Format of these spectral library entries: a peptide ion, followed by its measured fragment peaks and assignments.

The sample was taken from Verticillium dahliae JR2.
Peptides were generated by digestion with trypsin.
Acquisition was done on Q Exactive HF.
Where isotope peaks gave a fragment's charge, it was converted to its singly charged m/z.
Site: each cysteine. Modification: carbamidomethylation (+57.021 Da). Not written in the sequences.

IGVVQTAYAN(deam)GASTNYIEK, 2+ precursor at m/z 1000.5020
productMz 147.113 i 454 id y1
productMz 171.113 i 1338 id b2
productMz 171.149 i 515
productMz 212.103 i 576 id internal QT-H2O
productMz 225.160 i 1626
productMz 228.134 i 2345 id internal VQ
productMz 230.114 i 1014 id internal QT
productMz 256.166 i 1238 id internal GVV
productMz 258.144 i 1051 id y2-H2O
productMz 270.181 i 7051 id b3
productMz 276.155 i 1284 id y2
productMz 283.140 i 480 id internal QTA-H2O
productMz 301.153 i 463 id internal QTA
productMz 311.172 i 1072 id internal VQT-H2O
productMz 325.187 i 504
productMz 327.203 i 500 id internal VVQ
productMz 329.182 i 1125 id internal VQT
productMz 336.157 i 421 id internal TAY
productMz 341.255 i 2389 id a4
productMz 353.218 i 1121
productMz 369.249 i 1893 id b4
productMz 381.210 i 1135
productMz 384.224 i 748 id internal GVVQ
productMz 386.276 i 446
productMz 389.239 i 1295 id y3
productMz 398.240 i 1122
productMz 424.257 i 848
productMz 447.185 i 522
productMz 452.288 i 768
productMz 481.279 i 455
productMz 497.311 i 892 id b5
productMz 518.225 i 422
productMz 523.325 i 514
productMz 538.300 i 491
productMz 552.304 i 2163 id y4
productMz 556.308 i 827
productMz 580.346 i 724 id b6-H2O
productMz 598.368 i 432
productMz 651.384 i 612 id b7-H2O
productMz 666.348 i 1390 id y5
productMz 669.393 i 1041 id b7
productMz 709.283 i 588
productMz 767.396 i 921 id y6
productMz 780.314 i 447
productMz 836.391 i 479
productMz 854.426 i 1863 id y7
productMz 925.469 i 1063 id y8
productMz 982.486 i 7153 id y9
productMz 1048.471 i 490
productMz 1079.514 i 426
productMz 1080.493 i 549 id y10-NH3
productMz 1097.511 i 10000 id y10
productMz 1135.505 i 471
productMz 1150.521 i 897
productMz 1168.549 i 8701 id y11
productMz 1313.581 i 624
productMz 1331.612 i 8101 id y12
productMz 1402.648 i 5278 id y13
productMz 1485.692 i 450 id y14-H2O
productMz 1503.695 i 5830 id y14
productMz 1596.703 i 439
productMz 1613.750 i 981 id y15-H2O
productMz 1614.732 i 2361 id y15-NH3
productMz 1631.748 i 916 id y15
Estimated probability: 0.99

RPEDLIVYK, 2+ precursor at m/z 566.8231
productMz 82.160 i 500
productMz 84.045 i 1982 id imm. E-H2O
productMz 84.081 i 3638 id imm. K-NH3
productMz 86.097 i 9131 id imm. L/I
productMz 101.072 i 1918
productMz 102.055 i 875 id imm. E
productMz 110.072 i 855
productMz 115.086 i 505
productMz 115.423 i 487
productMz 118.061 i 482
productMz 120.081 i 990
productMz 129.102 i 8271 id y1-H2O
productMz 130.086 i 4338 id y1-NH3
productMz 136.076 i 9985 id imm. Y
productMz 143.081 i 471
productMz 143.118 i 1009
productMz 144.066 i 493
productMz 147.113 i 7671 id y1
productMz 157.109 i 465
productMz 158.964 i 2019
productMz 171.112 i 905
productMz 173.128 i 492
productMz 175.119 i 1722
productMz 185.129 i 676
productMz 193.097 i 2659
productMz 199.108 i 857
productMz 199.180 i 1488 id internal LI-CO
productMz 201.125 i 1606
productMz 215.140 i 556
productMz 223.156 i 1967
productMz 223.679 i 886
productMz 223.700 i 609
productMz 227.175 i 610 id internal LI
productMz 243.134 i 587
productMz 251.150 i 2671
productMz 272.137 i 473
productMz 292.165 i 619 id y2-H2O
productMz 310.176 i 7783 id y2
productMz 403.214 i 611
productMz 409.244 i 963 id y3
productMz 498.228 i 2476 id b4
productMz 611.315 i 2839 id b5
productMz 689.585 i 451
productMz 694.570 i 427
productMz 696.398 i 1914 id a6
productMz 706.385 i 1921 id b6-H2O
productMz 724.397 i 8071 id b6
productMz 795.472 i 3455 id a7
productMz 796.489 i 608
productMz 806.458 i 698
productMz 823.468 i 10000 id b7
productMz 889.435 i 595
productMz 912.470 i 560
productMz 958.529 i 812 id y8-H2O
productMz 986.518 i 2026 id b8
productMz 987.538 i 615
Estimated probability: 0.99